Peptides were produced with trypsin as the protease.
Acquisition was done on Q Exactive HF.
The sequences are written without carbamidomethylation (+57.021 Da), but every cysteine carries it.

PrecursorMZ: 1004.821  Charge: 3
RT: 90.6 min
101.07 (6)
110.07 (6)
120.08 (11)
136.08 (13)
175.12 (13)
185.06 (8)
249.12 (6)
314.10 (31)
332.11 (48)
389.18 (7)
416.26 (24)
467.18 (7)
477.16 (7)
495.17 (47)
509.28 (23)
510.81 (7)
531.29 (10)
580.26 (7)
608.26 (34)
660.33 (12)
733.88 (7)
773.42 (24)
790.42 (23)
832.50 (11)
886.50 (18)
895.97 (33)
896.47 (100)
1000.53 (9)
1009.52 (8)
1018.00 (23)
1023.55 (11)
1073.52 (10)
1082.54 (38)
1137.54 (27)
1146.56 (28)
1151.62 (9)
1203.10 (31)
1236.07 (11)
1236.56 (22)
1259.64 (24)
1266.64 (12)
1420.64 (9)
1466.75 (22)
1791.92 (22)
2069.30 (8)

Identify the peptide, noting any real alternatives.
DSEYLLQENEPN(+0.98)LSLDQHLLEDLQR - 0.95

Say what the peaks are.
immonium Q 101.07
immonium H 110.07
immonium Y 136.08
y1+ 175.12
b2-H2O+ 185.06
b3-H2O+ 314.10
b3+ 332.11
y3+ 416.26
a4+ 467.18
b4-H2O+ 477.16
b4+ 495.17
y4+ 531.29
a5+ 580.26
b5+ 608.26
y5+ 660.33
y12++ 733.88
y6+ 773.42
y13++ 790.42
y7+ 886.50
y15++ 896.47
y17++ 1018.00
y8+ 1023.55
y18-H2O++ 1073.52
y18++ 1082.54
y19-H2O++ 1137.54
y19++ 1146.56
y9+ 1151.62
y20++ 1203.10
y21++ 1259.64
y10+ 1266.64
y12+ 1466.75
y15+ 1791.92

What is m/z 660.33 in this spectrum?
You are looking at y5+ at m/z 660.33, which corresponds to the last 5 residues (EDLQR), charge 1+.